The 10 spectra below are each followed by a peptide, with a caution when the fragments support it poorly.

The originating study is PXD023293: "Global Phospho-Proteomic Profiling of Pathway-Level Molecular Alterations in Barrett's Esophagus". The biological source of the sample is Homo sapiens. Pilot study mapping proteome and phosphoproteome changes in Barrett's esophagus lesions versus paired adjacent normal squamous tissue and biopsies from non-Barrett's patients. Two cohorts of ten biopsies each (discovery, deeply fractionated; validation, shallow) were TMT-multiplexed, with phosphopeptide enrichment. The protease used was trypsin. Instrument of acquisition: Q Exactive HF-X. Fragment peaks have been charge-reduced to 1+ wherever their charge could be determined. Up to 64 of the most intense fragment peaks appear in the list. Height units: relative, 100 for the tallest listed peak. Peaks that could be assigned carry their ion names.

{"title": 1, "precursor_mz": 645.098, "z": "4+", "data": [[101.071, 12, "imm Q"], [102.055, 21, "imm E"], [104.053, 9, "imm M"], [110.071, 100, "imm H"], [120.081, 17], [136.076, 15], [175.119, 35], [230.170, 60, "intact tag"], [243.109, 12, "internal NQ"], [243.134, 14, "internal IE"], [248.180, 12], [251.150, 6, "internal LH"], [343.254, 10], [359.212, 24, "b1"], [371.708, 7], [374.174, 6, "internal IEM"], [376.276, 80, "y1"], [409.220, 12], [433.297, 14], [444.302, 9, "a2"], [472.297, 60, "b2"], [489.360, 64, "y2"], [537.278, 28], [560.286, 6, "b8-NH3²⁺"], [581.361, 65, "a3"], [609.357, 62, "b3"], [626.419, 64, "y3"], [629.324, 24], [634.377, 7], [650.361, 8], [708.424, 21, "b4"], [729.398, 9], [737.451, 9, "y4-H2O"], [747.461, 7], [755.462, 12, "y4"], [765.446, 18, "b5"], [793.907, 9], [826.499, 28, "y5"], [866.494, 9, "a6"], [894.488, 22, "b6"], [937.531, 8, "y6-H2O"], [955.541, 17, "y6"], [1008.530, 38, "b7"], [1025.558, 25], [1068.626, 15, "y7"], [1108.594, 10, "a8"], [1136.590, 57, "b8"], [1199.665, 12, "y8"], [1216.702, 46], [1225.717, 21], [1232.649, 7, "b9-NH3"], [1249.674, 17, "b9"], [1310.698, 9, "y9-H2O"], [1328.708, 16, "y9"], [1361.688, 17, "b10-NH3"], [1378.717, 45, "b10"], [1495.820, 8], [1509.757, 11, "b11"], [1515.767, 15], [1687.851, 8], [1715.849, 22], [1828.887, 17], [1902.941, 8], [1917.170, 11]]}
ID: [+229.1629]-ELHVGENQIEMLEAEHLK[+229.1629], 99%
Formula: C107[13C]8H187N27[15N]2O35S; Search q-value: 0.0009; Protein: Leucine-rich repeat-containing protein 40 (LRRC40, Q9H9A6); Stretches of unproven order: none

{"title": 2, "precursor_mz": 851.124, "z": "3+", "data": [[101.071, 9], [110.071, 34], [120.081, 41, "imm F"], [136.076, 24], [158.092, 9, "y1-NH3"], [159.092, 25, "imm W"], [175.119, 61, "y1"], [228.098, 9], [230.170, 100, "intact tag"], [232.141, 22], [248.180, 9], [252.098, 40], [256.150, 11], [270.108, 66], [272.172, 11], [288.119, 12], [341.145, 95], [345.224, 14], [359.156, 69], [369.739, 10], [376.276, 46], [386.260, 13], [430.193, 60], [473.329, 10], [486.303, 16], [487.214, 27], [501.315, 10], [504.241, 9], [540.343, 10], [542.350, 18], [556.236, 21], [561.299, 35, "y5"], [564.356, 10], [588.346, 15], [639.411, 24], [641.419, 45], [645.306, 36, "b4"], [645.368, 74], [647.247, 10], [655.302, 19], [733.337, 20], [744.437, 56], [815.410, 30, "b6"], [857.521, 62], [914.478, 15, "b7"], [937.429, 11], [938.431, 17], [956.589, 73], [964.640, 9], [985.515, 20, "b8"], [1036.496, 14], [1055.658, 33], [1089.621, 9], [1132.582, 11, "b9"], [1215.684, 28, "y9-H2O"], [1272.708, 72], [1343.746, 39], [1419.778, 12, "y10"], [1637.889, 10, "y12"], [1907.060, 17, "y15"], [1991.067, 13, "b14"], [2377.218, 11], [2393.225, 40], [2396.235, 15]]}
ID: [+229.1629]-NGEDLGVAFWISK[+229.1629]DSLADR, 90%
Formula: C108[13C]8H181N27[15N]2O35; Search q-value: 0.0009; Protein: Heterogeneous nuclear ribonucleoprotein U-like protein 2 (HNRNPUL2, Q1KMD3); Stretches of unproven order: N1-D4, L5-G6, W10-D14, S15-D18

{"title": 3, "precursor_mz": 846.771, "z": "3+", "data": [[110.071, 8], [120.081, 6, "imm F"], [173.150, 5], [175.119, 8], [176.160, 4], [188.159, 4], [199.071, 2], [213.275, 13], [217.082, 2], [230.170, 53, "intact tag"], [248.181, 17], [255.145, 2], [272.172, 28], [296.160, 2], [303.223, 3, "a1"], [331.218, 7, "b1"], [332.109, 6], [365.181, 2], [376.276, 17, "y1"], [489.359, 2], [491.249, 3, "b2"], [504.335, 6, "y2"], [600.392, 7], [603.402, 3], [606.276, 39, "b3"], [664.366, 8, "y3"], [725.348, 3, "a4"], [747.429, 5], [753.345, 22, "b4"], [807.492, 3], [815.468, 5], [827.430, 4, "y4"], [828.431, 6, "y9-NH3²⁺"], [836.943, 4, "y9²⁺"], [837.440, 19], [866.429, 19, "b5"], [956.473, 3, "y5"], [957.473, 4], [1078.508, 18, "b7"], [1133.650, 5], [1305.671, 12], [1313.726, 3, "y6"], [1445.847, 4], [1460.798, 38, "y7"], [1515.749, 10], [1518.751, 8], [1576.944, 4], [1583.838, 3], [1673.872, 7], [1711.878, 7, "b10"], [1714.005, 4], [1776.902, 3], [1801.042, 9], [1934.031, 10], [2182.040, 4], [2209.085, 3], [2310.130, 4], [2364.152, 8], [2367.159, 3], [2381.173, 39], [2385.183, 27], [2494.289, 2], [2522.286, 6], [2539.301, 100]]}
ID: [+229.1629]-TC[+57.0215]DFLPDFK[+229.1629]EYC[+57.0215]QK[+229.1629], 99%
Formula: C106[13C]12H179N22[15N]3O32S2; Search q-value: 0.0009; Protein: Serpin B8 (SERPINB8, P50452); Stretches of unproven order: P6-D7

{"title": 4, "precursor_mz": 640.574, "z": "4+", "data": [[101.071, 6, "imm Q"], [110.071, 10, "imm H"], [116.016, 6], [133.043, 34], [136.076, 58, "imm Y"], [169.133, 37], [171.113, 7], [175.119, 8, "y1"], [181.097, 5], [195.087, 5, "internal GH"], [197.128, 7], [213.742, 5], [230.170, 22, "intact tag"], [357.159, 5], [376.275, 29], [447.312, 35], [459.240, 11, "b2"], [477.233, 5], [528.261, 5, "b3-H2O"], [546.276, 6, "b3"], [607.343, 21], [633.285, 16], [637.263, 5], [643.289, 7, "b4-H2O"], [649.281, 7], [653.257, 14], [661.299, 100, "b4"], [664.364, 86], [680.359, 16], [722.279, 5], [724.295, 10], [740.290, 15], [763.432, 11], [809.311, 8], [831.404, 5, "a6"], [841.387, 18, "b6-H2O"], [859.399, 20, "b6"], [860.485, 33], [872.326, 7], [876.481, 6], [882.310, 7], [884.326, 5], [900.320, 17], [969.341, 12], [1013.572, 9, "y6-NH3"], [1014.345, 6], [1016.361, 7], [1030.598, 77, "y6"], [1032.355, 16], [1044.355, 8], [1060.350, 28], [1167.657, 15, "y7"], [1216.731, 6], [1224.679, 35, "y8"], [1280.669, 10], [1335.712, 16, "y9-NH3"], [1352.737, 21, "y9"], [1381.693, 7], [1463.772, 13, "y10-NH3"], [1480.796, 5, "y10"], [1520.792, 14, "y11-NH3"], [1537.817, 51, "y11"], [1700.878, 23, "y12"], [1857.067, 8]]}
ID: [+229.1629]-NDSDPTYGQQGHPNTWK[+229.1629]R, 99%
Formula: C105[13C]8H169N31[15N]2O35; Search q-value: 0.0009; Protein: Lipoma-preferred partner (LPP, Q93052); Stretches of unproven order: N1-D2, P5-T6, P13-K17

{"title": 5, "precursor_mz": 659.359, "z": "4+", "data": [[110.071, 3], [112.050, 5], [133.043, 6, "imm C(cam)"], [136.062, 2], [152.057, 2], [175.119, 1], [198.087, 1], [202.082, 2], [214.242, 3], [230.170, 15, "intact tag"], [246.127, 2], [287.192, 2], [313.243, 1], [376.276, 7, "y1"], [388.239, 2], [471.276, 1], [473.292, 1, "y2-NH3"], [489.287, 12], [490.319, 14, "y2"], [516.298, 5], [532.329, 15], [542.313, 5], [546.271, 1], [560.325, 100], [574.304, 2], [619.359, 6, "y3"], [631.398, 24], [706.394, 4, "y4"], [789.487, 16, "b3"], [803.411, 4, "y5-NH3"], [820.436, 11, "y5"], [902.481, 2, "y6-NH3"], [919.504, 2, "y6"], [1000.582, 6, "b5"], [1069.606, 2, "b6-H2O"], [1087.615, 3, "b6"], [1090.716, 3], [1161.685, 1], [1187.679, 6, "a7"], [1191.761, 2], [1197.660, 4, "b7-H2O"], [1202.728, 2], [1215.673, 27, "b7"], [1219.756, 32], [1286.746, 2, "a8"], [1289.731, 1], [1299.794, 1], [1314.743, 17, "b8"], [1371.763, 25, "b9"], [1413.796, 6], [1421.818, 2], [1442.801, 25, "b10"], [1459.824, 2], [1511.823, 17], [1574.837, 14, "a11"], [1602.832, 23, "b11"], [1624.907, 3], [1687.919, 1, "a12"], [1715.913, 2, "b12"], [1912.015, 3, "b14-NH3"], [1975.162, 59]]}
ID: [+229.1629]-SK[+229.1629]DPNSQVGAC[+57.0215]IVNSENK[+229.1629], 99%
Formula: C102[13C]12H191N28[15N]3O37S; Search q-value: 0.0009; Protein: Deoxycytidylate deaminase (DCTD, P32321); Stretches of unproven order: S1-D3, P4-N5

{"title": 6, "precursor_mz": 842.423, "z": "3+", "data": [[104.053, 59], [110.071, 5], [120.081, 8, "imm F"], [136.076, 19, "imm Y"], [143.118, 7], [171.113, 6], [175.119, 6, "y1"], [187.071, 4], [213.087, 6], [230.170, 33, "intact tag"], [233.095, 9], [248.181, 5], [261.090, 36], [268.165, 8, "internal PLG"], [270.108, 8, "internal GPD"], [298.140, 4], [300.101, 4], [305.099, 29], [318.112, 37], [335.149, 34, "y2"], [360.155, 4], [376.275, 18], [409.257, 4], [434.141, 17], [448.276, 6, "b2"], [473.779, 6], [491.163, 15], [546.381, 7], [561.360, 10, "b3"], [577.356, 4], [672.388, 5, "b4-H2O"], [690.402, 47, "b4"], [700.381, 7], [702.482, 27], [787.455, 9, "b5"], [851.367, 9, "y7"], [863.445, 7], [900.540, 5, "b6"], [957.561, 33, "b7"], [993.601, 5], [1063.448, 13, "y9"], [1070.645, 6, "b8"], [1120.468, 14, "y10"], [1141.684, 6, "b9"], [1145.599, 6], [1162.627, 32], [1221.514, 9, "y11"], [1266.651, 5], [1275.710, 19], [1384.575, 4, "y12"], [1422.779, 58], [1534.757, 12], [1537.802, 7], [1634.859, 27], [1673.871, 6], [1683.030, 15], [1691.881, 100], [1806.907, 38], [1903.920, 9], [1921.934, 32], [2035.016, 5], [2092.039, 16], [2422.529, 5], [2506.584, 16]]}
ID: [+229.1629]-AFLEPLGLAYTGPDNSSIDC[+57.0215]R, 99%
Formula: C108[13C]4H174N27[15N]O36S; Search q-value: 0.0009; Protein: Leukocyte receptor cluster member 8 (LENG8, Q96PV6); Stretches of unproven order: A1-F2, P13-D14, N15-D19

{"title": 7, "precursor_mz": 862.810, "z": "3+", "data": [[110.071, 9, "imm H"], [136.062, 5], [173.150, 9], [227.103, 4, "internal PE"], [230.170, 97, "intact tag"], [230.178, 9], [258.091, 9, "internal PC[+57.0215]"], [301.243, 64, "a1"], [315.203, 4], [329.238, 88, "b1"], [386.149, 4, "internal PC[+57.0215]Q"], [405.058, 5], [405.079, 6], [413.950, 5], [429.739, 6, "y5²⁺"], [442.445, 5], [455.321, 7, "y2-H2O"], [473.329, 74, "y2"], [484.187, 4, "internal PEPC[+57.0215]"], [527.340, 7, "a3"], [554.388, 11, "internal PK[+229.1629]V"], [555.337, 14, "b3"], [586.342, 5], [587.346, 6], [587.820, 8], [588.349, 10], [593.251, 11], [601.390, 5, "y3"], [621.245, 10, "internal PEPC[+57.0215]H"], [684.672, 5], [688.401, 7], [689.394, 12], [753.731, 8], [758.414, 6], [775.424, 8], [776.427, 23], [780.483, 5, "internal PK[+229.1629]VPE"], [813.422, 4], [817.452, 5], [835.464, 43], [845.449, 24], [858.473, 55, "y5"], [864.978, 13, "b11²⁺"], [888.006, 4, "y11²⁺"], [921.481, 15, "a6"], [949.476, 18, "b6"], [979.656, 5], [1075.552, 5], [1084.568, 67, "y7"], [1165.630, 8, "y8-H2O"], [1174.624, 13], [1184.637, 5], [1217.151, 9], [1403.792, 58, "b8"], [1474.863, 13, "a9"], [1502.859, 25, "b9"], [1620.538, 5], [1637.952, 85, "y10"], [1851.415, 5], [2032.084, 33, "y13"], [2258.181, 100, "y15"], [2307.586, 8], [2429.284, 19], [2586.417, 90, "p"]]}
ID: [+229.1629]-VPEPC[+57.0215]HPK[+229.1629]VPEPC[+57.0215]QPK[+229.1629], 99%
Formula: C107[13C]12H191N26[15N]3O30S2; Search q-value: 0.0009; Stretches of unproven order: P2-E3, P4-C5, P7-K8, P10-E11, P12-C13, P15-K16

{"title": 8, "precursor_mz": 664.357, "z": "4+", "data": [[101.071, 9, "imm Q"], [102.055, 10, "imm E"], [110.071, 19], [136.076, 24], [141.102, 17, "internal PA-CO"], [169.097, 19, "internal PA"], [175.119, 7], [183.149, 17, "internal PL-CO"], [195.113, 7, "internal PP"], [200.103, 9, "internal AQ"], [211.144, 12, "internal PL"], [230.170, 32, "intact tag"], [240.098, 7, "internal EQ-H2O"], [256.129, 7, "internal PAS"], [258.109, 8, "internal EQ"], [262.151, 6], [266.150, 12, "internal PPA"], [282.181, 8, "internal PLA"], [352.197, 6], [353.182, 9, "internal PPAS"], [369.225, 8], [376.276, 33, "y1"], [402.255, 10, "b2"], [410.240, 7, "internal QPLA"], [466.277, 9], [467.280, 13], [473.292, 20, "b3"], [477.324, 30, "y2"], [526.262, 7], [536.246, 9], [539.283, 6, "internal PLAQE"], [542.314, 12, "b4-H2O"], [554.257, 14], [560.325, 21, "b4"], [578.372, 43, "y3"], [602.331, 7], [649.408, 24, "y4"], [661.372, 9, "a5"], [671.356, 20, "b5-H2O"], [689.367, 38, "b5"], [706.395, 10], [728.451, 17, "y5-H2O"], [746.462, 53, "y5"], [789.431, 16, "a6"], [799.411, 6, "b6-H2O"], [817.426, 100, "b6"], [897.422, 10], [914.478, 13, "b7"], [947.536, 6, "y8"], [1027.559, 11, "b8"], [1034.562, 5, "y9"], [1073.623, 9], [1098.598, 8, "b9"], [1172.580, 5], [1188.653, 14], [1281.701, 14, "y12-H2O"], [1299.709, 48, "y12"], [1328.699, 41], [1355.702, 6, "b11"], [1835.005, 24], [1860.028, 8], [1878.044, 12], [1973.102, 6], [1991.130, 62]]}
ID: [+229.1629]-ATASEQPLAQEPPASGGSPATTK[+229.1629], 99%
Formula: C108[13C]8H190N28[15N]2O40; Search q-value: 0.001; Protein: Ladinin-1 (LAD1, O00515); Stretches of unproven order: A1-T2, Q10-E11, P12-A14, G16-S18

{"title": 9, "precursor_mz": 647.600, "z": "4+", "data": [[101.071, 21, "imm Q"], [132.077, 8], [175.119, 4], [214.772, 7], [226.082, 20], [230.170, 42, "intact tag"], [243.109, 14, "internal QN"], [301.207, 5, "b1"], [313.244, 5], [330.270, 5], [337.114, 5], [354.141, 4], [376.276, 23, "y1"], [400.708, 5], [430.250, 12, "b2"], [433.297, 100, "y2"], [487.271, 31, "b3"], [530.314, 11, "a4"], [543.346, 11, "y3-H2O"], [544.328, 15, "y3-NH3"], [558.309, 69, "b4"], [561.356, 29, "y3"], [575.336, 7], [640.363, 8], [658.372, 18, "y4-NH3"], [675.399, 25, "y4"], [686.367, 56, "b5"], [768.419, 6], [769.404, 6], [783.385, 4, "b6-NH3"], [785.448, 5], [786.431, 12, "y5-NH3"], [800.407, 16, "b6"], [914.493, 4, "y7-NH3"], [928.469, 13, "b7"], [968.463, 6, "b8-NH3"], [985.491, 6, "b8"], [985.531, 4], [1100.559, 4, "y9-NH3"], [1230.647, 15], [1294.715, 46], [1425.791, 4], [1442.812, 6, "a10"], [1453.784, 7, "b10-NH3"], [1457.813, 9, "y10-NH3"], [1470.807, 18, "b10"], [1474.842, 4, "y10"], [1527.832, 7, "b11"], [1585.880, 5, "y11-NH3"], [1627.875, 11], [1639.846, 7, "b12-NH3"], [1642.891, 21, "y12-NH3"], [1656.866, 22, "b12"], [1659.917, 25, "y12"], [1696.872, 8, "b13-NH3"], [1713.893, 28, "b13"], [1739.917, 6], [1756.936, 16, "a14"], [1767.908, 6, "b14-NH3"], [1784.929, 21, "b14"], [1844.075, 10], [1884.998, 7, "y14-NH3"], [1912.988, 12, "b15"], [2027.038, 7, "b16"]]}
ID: [+229.1629]-AEGAQNQGQK[+229.1629]GEGAQNQGK[+229.1629], 99%
Formula: C98[13C]12H182N31[15N]3O37; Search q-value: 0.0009; Protein: Ribosome-binding protein 1 (RRBP1, Q9P2E9); Stretches of unproven order: none

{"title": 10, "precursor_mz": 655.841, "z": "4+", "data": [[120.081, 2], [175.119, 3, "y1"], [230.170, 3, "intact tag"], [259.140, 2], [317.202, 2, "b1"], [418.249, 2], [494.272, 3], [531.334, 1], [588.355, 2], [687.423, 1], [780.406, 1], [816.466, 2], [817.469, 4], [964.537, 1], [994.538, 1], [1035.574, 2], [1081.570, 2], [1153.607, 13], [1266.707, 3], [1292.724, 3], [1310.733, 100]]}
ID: [+229.1629]-SIAVYYDNPHMVPPDK[+229.1629]C[+57.0215]R, 60% / [+229.1629]-STGDSFETRFEK[+229.1629]M[+15.9949]DNLLR, 15% / another sequence or form, 25%
Different peptides fit this precursor.